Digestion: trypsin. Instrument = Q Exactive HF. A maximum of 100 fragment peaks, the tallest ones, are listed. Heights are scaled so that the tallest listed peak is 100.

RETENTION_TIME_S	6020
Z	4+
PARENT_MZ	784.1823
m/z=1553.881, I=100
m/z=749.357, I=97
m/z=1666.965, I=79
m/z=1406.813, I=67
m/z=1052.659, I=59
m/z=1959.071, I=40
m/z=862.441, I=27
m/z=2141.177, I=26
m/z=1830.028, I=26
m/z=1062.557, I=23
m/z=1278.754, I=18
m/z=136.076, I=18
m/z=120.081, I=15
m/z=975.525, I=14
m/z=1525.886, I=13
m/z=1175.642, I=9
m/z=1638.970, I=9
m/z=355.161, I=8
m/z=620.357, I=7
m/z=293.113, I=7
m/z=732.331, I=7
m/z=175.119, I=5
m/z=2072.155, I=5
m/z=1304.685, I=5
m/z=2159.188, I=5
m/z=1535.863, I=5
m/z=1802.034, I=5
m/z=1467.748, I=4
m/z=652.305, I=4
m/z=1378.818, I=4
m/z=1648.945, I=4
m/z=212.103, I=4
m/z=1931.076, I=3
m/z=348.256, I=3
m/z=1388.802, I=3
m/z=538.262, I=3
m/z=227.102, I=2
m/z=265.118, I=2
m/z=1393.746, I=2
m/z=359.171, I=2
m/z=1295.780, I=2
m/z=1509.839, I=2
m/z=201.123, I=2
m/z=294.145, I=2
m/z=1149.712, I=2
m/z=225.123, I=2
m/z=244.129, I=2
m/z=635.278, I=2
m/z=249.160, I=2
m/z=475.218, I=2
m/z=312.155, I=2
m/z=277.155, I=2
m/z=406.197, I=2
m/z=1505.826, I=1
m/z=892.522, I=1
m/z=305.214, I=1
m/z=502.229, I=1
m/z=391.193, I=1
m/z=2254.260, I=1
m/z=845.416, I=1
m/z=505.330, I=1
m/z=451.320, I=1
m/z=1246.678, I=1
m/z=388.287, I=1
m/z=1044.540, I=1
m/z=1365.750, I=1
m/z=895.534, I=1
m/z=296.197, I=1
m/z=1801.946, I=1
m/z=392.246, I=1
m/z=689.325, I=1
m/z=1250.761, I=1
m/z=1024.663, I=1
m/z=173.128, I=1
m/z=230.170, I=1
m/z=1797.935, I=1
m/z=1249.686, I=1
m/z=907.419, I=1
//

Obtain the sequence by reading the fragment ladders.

A neutral mass of 3132.700 Da follows from the precursor at m/z 784.1823 with charge 4+.

Reading the y ions from the C-terminus, with water plus a proton (19.018) as the start:
y1 175.119: +156.101 = R
y3 391.193: +216.074 = a gap consistent with D + T, or E + S
y4 538.262: +147.069 = F
y5 652.305: +114.043 = N
y6 749.357: +97.052 = P
y7 862.441: +113.084 = L/I
y8 975.525: +113.084 = L/I
y9 1062.557: +87.032 = S
y10 1175.642: +113.085 = L/I
y11 1304.685: +129.043 = E
y12 1467.748: +163.063 = Y
Gap from the last y ion to MH+: 1665.96 = an unresolved gap

We read the b series from the N-terminus, starting from a proton (1.007):
b1 392.246: +391.239 = S with the terminal +304.21
b2 505.330: +113.084 = L/I
b3 620.357: +115.027 = D
b4 1052.659: +432.302 = K(+304.21)
b5 1149.712: +97.053 = P
b6 1278.754: +129.042 = E
b7 1406.813: +128.059 = Q
b8 1553.881: +147.068 = F
b9 1666.965: +113.084 = L/I
b10 1830.028: +163.063 = Y
b11 1959.071: +129.043 = E
b12 2072.155: +113.084 = L/I
b13 2159.188: +87.033 = S

Putting the steps together: [TMTpro]-SLDK[TMTpro]PEQFLYELSLLPNF<gap 216.074>R. This is not a full sequence. L is written for L/I.

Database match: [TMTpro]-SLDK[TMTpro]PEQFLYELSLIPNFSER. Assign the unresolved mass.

216.074 = SE (calculated 216.075)
Peptide mass: 3132.699 Da (calculated).

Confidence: confident, 99%
Fragment annotation:
m/z 1553.881: b8
m/z 749.357: y6
m/z 1666.965: b9
m/z 1406.813: b7
m/z 1052.659: b4
m/z 1959.071: b11
m/z 862.441: y7
m/z 2141.177: b13-H2O
m/z 1830.028: b10
m/z 1062.557: y9
m/z 1278.754: b6
m/z 136.076: immonium Y
m/z 120.081: immonium F
m/z 975.525: y8
m/z 1525.886: a8
m/z 1175.642: y10
m/z 1638.970: a9
m/z 355.161: PEQ internal
m/z 620.357: b3
m/z 293.113: YE internal
m/z 732.331: y6-NH3
m/z 175.119: y1
m/z 2072.155: b12
m/z 1304.685: y11
m/z 2159.188: b13
m/z 1535.863: b8-H2O
m/z 1802.034: a10
m/z 1467.748: y12
m/z 652.305: y5
m/z 1378.818: a7
m/z 1648.945: b9-H2O
m/z 212.103: PN internal
m/z 1931.076: a11
m/z 1388.802: b7-H2O
m/z 538.262: y4
m/z 227.102: PE internal
m/z 265.118: YE-CO internal
m/z 359.171: PNF internal
m/z 201.123: LS internal
m/z 1149.712: b5
m/z 635.278: y5-NH3
m/z 249.160: LY-CO internal
m/z 277.155: LY internal
m/z 406.197: LYE internal
m/z 305.214: intact tag
m/z 502.229: PEQF internal
m/z 391.193: y3
m/z 2254.260: b14-H2O
m/z 845.416: y7-NH3
m/z 505.330: b2
m/z 1044.540: y9-H2O
m/z 392.246: b1
m/z 1250.761: a6
m/z 1024.663: a4
m/z 173.128: LS-CO internal